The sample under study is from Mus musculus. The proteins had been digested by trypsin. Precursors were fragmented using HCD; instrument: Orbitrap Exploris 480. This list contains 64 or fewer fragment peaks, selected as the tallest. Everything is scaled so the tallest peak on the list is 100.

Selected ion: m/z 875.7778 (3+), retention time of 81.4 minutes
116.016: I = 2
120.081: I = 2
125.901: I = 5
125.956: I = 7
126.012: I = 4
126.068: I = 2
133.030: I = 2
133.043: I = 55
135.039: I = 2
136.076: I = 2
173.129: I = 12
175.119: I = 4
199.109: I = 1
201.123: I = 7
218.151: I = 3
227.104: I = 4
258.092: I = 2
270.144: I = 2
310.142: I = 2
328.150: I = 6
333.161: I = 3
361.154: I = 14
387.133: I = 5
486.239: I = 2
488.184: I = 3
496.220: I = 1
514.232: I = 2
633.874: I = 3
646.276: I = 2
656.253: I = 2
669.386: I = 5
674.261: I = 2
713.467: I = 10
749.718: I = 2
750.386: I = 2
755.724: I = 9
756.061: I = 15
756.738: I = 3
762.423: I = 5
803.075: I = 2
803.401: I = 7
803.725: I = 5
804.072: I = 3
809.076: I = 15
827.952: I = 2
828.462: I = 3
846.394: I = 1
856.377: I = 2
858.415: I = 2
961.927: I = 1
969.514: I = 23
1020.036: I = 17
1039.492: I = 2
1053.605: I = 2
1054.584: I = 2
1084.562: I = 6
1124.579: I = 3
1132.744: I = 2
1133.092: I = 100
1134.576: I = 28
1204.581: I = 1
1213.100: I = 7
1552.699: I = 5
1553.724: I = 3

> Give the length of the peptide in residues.
The peptide is 23 residues long.

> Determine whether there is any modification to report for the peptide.
Yes, report carbamidomethylation on C3.

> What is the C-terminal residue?
The residue is arginine (R).

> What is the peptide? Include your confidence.
SLC(+57.02)PETWPMWAGRPQDGVAVLVR
Posterior probability: 0.99

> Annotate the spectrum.
y20²⁺ = 1133.09, immonium C(cam) = 133.04, y17²⁺ = 969.51, y18²⁺ = 1020.04, y20³⁺ 13C = 756.06, b3 = 361.15, a2 = 173.13, y7 = 713.47, y20³⁺ = 755.72, y21²⁺ = 1213.10, b2 = 201.12, y19²⁺ = 1084.56, int(PET) = 328.15, y13²⁺ = 669.39, y14²⁺ = 762.42, int(C(+57.02)PE) = 387.13, int(PE) = 227.10, y1 = 175.12, y20-NH3²⁺ = 1124.58, a3 = 333.16, y12²⁺ = 633.87, int(C(+57.02)PET) = 488.18, int(PET-H2O) = 310.14, y10 = 1053.61, y15²⁺ = 827.95, int(PETW) = 514.23, int(C(+57.02)P) = 258.09, y21-NH3²⁺ = 1204.58, int(PE-CO) = 199.11